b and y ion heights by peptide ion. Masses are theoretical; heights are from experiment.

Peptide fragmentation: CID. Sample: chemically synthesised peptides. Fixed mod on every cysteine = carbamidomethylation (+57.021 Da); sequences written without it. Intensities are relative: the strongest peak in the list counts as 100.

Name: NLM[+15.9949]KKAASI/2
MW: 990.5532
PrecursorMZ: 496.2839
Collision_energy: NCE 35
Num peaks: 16
219.134 23 y2
228.134 23 b2
290.171 4 y3
351.702 2 b6^2
375.170 7 b3
382.720 36 y7^2
387.221 11 b7^2
430.737 27 b8^2
439.262 100 y8^2
489.303 18 y5
617.398 25 y6
631.360 7 b5
702.397 9 b6
764.433 38 y7
773.434 20 b7
860.466 2 b8

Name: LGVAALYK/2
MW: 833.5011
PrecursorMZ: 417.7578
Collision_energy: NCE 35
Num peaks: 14
147.113 6 y1
171.113 46 b2
270.181 21 b3
310.176 10 y2
332.705 26 y6^2
341.218 10 b4
361.216 3 y7^2
423.260 7 y3
494.297 33 y4
525.340 9 b6
565.334 100 y5
664.403 77 y6
688.403 6 b7
721.424 74 y7

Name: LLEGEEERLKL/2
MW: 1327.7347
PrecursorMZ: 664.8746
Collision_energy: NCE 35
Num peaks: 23
227.175 26 b2
260.197 13 y2
356.218 16 b3
373.281 4 y3
413.239 5 b4
478.738 4 b8^2
487.269 22 y8^2
529.382 26 y4
535.280 6 b9^2
542.282 14 b5
551.791 56 y9^2
599.327 100 b10^2
608.333 99 y10^2
658.425 18 y5
671.325 1 b6
787.467 20 y6
800.367 6 b7
916.510 22 y7
956.468 16 b8
973.531 56 y8
1069.552 68 b9
1102.574 53 y9
1215.658 4 y10

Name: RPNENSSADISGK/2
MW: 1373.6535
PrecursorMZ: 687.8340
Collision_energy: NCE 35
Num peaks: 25
204.134 4 y2
254.161 3 b2
291.166 24 y3
404.250 41 y4
486.212 4 b9^2
497.247 5 b4
519.277 6 y5
542.755 1 b10^2
586.271 2 b11^2
590.314 2 y6
609.784 1 y12^2
611.290 3 b5
677.346 2 y7
698.322 3 b6
764.378 2 y8
785.354 4 b7
856.391 9 b8
878.421 5 y9
971.418 100 b9
1007.464 1 y10
1084.502 32 b10
1121.507 4 y11
1171.534 18 b11
1218.560 5 y12
1228.555 13 b12

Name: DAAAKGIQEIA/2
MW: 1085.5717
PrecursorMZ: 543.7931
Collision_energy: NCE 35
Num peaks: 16
187.071 1 b2
203.139 3 y2
258.108 3 b3
329.146 4 b4
332.182 3 y3
442.727 28 b9^2
450.761 1 y9^2
457.241 7 b5
460.240 5 y4
499.269 100 b10^2
627.346 8 b7
630.346 1 y6
755.405 9 b8
758.441 3 y7
829.478 3 y8
884.447 47 b9

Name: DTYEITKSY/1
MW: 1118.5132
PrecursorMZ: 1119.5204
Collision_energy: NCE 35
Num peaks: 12
380.145 3 b3
397.208 8 y3
498.256 16 y4
509.188 32 b4
611.340 8 y5
622.272 30 b5
723.320 46 b6
740.383 5 y6
851.415 10 b7
903.446 7 y7
938.447 100 b8
1004.494 25 y8

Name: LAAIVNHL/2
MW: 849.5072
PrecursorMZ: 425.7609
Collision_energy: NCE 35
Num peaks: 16
132.102 4 y1
185.128 43 b2
256.166 24 b3
269.161 2 y2
298.182 1 y5^2
333.700 9 y6^2
360.214 8 b7^2
369.250 35 b4
383.204 16 y3
468.318 8 b5
482.272 73 y4
582.361 1 b6
595.356 27 y5
666.393 100 y6
719.420 3 b7
737.430 8 y7

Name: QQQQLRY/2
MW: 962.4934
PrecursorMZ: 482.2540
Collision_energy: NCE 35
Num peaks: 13
182.081 41 y1
257.124 13 b2
338.182 100 y2
354.195 13 y5^2
385.183 7 b3
391.717 94 b6^2
418.225 1 y6^2
451.266 51 y3
579.325 34 y4
626.326 5 b5
707.383 22 y5
782.427 24 b6
835.442 14 y6

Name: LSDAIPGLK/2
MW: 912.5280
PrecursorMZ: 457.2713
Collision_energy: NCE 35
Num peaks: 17
147.113 2 y1
201.123 33 b2
260.197 1 y2
299.700 1 y6^2
316.150 10 b3
317.218 3 y3
357.213 3 y7^2
387.187 16 b4
400.729 4 y8^2
414.271 49 y4
500.271 20 b5
527.355 24 y5
597.324 1 b6
598.392 24 y6
713.419 100 y7
767.430 3 b8
800.451 27 y8

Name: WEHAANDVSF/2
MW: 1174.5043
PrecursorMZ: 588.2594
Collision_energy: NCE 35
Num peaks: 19
166.086 3 y1
253.118 54 y2
316.129 2 b2
352.187 3 y3
412.670 3 b7^2
430.698 2 y8^2
453.188 10 b3
462.204 13 b8^2
467.214 3 y4
505.720 59 b9^2
524.225 3 b4
595.262 2 b5
652.294 2 y6
709.305 6 b6
723.331 2 y7
824.332 10 b7
860.390 2 y8
923.401 100 b8
1010.433 22 b9